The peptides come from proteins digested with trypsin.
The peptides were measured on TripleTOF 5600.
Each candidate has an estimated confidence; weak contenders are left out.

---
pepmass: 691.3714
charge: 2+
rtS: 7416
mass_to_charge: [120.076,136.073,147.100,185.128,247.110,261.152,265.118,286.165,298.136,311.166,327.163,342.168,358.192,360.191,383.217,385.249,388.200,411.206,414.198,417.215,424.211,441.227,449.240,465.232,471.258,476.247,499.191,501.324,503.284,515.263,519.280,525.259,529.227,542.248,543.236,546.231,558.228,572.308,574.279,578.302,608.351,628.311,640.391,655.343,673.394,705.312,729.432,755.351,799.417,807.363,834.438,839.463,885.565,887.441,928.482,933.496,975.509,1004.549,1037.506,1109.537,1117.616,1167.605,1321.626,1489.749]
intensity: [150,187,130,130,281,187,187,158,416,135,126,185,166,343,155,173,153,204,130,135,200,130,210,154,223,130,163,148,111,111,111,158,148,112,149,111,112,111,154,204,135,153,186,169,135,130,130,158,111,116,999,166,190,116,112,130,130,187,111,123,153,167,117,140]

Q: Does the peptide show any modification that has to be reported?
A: No, nothing to report.

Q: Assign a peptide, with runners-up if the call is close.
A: YTLAVPEALYNK
Probability: 98%

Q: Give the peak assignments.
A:
- 261.152: y2
- 424.211: y3
- 608.351: y5
- 834.438: y7
- 933.496: y8
- 1004.549: y9
- 1117.616: y10
- 265.118: b2
- 449.240: b4
- 247.110: b2-H2O
- 360.191: b3-H2O
- 136.073: immonium Y

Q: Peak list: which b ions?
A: b2 and b4.

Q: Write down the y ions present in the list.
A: y2, y3, y5, y7, y8, y9 and y10.